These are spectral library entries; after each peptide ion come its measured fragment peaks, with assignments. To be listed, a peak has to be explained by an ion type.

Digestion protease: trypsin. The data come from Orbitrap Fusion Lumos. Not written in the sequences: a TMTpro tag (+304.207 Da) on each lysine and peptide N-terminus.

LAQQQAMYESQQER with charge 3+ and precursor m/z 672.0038
136.075,"11" = Y immonium
175.119,"14" = y1
200.103,"8" = internal AQ
257.124,"11" = internal QQ
293.113,"6" = internal YE
304.162,"5" = y2
305.215,"6" = cleaved tag
328.161,"4" = internal AQQ
418.299,"59" = b1
489.336,"100" = b2
543.252,"5" = y4-NH3
560.278,"8" = y4
589.400,"6" = a3
617.394,"81" = b3
647.310,"51" = y5
745.453,"37" = b4
758.342,"5" = y6-H2O
759.333,"3" = y6-NH3
776.352,"47" = y6
873.515,"13" = b5
922.385,"5" = y7-NH3
939.415,"79" = y7
944.549,"10" = b6
1070.455,"52" = y8
1075.588,"4" = b7
1141.494,"47" = y9
1252.533,"6" = y10-NH3
1269.549,"8" = y10
Chance of being right: 0.99

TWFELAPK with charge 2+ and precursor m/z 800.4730
305.214,"29" = cleaved tag
406.262,"28" = b1
451.320,"100" = y1
548.373,"99" = y2
592.338,"17" = b2
619.409,"22" = y3
732.495,"12" = y4
739.408,"13" = b3
861.540,"7" = y5
868.455,"37" = b4
981.534,"42" = b5
1008.610,"8" = y6
1052.568,"49" = b6
Chance of being right: 0.99

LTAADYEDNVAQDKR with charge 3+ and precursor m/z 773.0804
304.214,"93" = y2^2+
390.303,"30" = a1
408.139,"9" = internal DYE
418.298,"74" = b1
461.276,"9" = y5^2+
519.346,"32" = b2
567.830,"73" = y7^2+
590.385,"36" = b3
607.421,"87" = y2
625.342,"16" = y8^2+
661.419,"25" = b4
767.410,"15" = prec-NH3^3+
771.396,"46" = y10^2+
776.447,"100" = b5
833.482,"10" = y4-NH3
850.507,"13" = y4
899.946,"9" = y13^2+
904.516,"17" = y5-NH3
921.543,"35" = y5
939.510,"19" = b6
950.471,"35" = y14^2+
1134.653,"25" = y7
1183.580,"31" = b8
1249.680,"19" = y8
1297.621,"16" = b9
1378.723,"14" = y9
1396.693,"10" = b10
1541.784,"17" = y10
1542.787,"19" = y10 13C
1656.818,"14" = y11
1710.812,"13" = b13
1711.816,"19" = b13 13C
1727.841,"13" = y12
1728.842,"15" = y12 13C
1798.889,"9" = y13
1899.931,"11" = y14
Chance of being right: 0.99

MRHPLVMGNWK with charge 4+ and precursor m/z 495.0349
159.091,"52" = W immonium
211.144,"2" = internal PL
235.119,"1" = internal HP
296.682,"4" = b2^2+
305.213,"11" = cleaved tag
310.690,"21" = y2-NH3^2+
356.698,"6" = b3-NH3^2+
365.210,"14" = b3^2+
413.737,"9" = b4^2+
451.319,"100" = y1
470.279,"61" = b5^2+
519.813,"52" = b6^2+
585.333,"19" = b7^2+
592.354,"8" = b2
613.844,"28" = b8^2+
637.399,"12" = y2
670.865,"46" = b9^2+
712.388,"5" = b3-NH3
734.414,"2" = y3-NH3
791.435,"8" = y4-NH3
922.474,"2" = y5-NH3
Chance of being right: 0.99

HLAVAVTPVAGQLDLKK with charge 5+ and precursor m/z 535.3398
313.701,"27" = b3^2+
363.235,"37" = b4^2+
398.753,"100" = b5^2+
442.314,"35" = y2^2+
448.287,"35" = b6^2+
451.320,"48" = y1
489.806,"66" = b7-H2O^2+
498.811,"37" = b7^2+
498.857,"32" = y3^2+
556.370,"69" = y4^2+
612.911,"42" = y5^2+
705.455,"14" = y7^2+
796.505,"12" = b5
895.562,"18" = b6
Chance of being right: 0.99

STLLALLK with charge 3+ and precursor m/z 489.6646
157.133,"4" = internal LA-CO
185.128,"3" = internal LA
199.180,"5" = internal LL-CO
227.175,"2" = internal LL
282.706,"4" = y2^2+
305.213,"7" = cleaved tag
392.247,"5" = b1
451.319,"94" = y1
475.282,"9" = b2-H2O
493.293,"26" = b2
564.403,"63" = y2
578.382,"10" = a3
588.368,"6" = b3-H2O
606.377,"100" = b3
677.486,"13" = y3
691.465,"4" = a4
719.461,"58" = b4
748.525,"6" = y4
762.504,"3" = a5
790.498,"67" = b5
903.580,"9" = b6
Chance of being right: 0.99